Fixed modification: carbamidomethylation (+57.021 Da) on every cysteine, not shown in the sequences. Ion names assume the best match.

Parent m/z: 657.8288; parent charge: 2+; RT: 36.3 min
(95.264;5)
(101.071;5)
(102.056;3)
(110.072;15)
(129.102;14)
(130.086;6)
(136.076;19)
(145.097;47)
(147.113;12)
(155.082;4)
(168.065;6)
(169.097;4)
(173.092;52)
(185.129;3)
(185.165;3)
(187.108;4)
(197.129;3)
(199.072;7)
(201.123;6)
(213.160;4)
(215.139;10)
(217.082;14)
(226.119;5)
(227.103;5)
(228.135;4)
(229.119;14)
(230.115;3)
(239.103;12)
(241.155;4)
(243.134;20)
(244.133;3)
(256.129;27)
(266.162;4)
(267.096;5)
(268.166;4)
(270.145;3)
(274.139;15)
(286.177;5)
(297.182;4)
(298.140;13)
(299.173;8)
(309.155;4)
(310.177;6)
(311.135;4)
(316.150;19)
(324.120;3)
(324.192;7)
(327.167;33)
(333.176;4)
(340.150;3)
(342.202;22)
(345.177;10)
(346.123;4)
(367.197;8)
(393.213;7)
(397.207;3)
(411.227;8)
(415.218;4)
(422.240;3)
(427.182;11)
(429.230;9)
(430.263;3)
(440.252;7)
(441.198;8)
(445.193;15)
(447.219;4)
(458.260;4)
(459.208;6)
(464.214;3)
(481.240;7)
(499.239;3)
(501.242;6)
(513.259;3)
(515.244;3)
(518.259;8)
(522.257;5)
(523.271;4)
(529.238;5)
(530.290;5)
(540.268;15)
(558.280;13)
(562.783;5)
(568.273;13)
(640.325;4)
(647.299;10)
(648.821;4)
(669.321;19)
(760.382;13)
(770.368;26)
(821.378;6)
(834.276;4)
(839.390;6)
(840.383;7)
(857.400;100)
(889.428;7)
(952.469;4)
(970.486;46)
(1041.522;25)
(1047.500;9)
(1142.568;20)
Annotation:
y1	147.113
y2	310.177
y3	367.197
y4	481.240
y5	568.273
y6	669.321
y7	770.368
y8	857.400
y9	970.486
y10	1041.522
y11	1142.568
b2	173.092
b3	274.139
b4	345.177
b5	458.260
y1-H2O	129.102
y1-NH3	130.086
y4-NH3	464.214
y8-H2O	839.390
y9-H2O	952.469
y11-H2O²⁺	562.783
b2-H2O	155.082
b3-H2O	256.129
b4-H2O	327.167
b5-H2O	440.252
a2	145.097
a5	430.263
p-H2O²⁺	648.821
internal AL	185.129
internal LS	201.123
internal TAL-H2O	268.166
internal TAL	286.177
Imm-Y	136.076
Top hit: TATALSTTSNGYK - 99%
Elemental formula: C55H91N15O22; Precursor mass error: -2.5 ppm; Share of listed intensity explained: 55%; Backbone bonds with an ion: 11 of 12; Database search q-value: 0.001; Protein match: Putative SusD/RagB family protein (PBR_2392, D8DUB6); Location: 19-31; Protein's organism: Segatella baroniae; Specificity: one end was not made by the enzyme; Residues whose order the peaks leave open: T1-A2

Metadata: Biological source: Segatella baroniae B14. Sample details: strain: B14; material: cells; medium: M2-B. Cleavage enzyme: trypsin. Peptides were fragmented with HCD and the spectra were recorded on Q Exactive HF.